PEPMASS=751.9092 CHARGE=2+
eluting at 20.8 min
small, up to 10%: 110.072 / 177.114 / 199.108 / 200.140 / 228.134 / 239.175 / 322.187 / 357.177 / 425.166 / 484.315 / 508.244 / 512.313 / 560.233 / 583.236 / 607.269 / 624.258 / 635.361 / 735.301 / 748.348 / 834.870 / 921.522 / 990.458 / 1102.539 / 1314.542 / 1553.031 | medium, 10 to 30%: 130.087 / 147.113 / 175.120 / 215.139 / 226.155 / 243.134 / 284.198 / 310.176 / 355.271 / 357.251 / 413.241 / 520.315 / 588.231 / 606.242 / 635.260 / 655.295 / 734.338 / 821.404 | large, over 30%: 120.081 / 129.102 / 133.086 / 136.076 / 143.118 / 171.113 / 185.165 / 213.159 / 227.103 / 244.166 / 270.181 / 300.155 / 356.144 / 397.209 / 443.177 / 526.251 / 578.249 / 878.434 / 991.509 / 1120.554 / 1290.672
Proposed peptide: IVGLEIGADDYIPK
Conf.: 0.85
Close rivals: another sequence or form [0.15]
Mods: none
Elemental formula: C69H111N15O22
Precursor error: +0.7 ppm
Share of listed intensity explained: 59%
Precursor neutral mass: 1501.804 Da
Order not fixed by the main ion series: I1-V2, A8-D10
Interpreted peaks:
y1	147.113
y2	244.166
y3	357.251
y4	520.315
y7	821.404
y8	878.434
y9	991.509
y10	1120.554
y12	1290.672
b2	213.159
b3	270.181
b5	512.313
y1-H2O	129.102
y1-NH3	130.087
y2-H2O	226.155
y10-H2O	1102.539
a2	185.165
a5	484.315
internal GL-CO	143.118
internal GL	171.113
internal LE-CO	215.139
internal LE	243.134
internal GLE	300.155
internal IGAD	357.177
internal GLEI	413.241
immonium Y	136.076

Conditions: Sample details: organism: Anoplocephala perfoliata; material: excretory-secretory products (culture supernatant of adult worms); medium: supplemented DMEM; time: 5 h in vitro maintenance. The peptides come from proteins digested with trypsin. The mass spectrometer used for acquisition was Q Exactive HF.